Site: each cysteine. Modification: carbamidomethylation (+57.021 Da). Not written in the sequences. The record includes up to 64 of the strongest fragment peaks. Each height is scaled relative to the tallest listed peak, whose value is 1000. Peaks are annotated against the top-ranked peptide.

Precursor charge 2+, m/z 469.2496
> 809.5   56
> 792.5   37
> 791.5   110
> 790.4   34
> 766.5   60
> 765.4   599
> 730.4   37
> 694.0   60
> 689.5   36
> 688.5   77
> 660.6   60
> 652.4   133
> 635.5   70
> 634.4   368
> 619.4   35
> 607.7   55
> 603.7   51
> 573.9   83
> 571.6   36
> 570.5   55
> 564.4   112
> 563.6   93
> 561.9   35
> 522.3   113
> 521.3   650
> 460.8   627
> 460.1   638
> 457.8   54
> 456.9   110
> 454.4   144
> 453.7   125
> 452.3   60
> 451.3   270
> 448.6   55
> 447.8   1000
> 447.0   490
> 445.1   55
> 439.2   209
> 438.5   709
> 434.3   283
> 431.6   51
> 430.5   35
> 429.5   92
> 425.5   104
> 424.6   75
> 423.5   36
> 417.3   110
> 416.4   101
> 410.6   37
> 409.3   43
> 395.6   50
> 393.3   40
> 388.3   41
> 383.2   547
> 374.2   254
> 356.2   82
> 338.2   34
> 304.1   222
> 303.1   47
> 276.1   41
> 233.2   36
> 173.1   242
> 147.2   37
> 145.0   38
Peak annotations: 147.2 = y1; 303.1 = y2; 374.2 = y3; 521.3 = y4; 634.4 = y5; 765.4 = y6; 383.2 = y6++; 173.1 = b1; 304.1 = b2; 417.3 = b3; 564.4 = b4; 791.5 = b6; 356.2 = y3-H2O; 145.0 = a1; 276.1 = a2; 460.1 = precursor-H2O++; 522.3 = y4 M+1; 635.5 = y5 M+1; 766.5 = y6 M+1; 792.5 = b6 M+1
Call: (carb)-EMLFARK
Estimated confidence: highly likely, 90%
Mods: carbamylation on the N-terminus
Chemical formula: C41H68N12O11S
Calculated mass: 936.4851 Da
Mass error: -0.5 ppm
Matched intensity: 43%
Bond coverage: 6 of 6
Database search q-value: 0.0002
Source protein: GTP pyrophosphokinase YjbM (yjbM, O31611)
Protein positions: 91-97
Organism: Bacillus subtilis
Measured neutral mass: 936.485 Da
Order not shown by the fragments: none

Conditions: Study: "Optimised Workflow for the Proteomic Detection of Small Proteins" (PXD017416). Organism of origin: Bacillus subtilis subsp. subtilis str. 168. Experimental condition: strain: 168 trp+; material: cells; extract: Lys-C digest; method: LTQ Orbitrap Elite, CID. Fragmentation used: CID. Fragment m/z values are accurate only to about 0.5.